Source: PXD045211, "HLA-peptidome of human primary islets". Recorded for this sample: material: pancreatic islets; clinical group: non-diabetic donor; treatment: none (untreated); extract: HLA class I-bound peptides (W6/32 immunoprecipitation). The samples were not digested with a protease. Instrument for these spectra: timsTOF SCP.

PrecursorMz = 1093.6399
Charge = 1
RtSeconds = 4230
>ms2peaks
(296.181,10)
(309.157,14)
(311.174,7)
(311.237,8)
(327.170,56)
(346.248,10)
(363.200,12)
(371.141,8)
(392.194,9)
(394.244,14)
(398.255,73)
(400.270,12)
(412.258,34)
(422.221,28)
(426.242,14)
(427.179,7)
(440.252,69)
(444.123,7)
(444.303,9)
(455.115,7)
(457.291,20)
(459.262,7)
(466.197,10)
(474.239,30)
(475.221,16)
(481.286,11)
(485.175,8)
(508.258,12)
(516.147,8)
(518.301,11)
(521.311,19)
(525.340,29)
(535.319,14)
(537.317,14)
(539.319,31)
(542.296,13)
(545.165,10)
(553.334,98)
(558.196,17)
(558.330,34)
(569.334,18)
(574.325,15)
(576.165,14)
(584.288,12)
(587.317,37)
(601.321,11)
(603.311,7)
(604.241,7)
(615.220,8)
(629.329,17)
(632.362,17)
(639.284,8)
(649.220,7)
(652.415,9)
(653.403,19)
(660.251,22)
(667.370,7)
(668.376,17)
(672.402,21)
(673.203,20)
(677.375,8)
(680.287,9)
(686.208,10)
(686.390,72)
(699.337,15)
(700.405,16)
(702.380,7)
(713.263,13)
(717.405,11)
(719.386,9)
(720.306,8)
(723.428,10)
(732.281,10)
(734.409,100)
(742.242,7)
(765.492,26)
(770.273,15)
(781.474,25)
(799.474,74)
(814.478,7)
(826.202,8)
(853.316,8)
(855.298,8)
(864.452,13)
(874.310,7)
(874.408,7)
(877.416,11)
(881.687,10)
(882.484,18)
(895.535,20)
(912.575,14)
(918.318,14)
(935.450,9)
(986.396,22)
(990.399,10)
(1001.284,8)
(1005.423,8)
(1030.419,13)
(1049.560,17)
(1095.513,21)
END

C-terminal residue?
Tyrosine (Y)

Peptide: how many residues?
The peptide is 9 residues long.

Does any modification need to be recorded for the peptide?
No, there is none to report.

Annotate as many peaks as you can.
734.409 (y_6), 553.334 (int. PTQIL), 799.474 (b_7), 686.390 (b_6), 440.252 (int. PTQI), 327.170 (int. PTQ), 558.330 (b_5), 474.239 (int. FPTQ), 781.474 (b_7-H2O), 895.535 (b_8-NH3), 668.376 (b_6-H2O), 309.157 (int. PTQ-H2O), 864.452 (y_7-NH3), 518.301 (y_4-H2O), 459.262 (int. LFPT)

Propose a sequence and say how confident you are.
VLFPTQILY
How sure: confident
Competing matches: none close

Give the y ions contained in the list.
y6.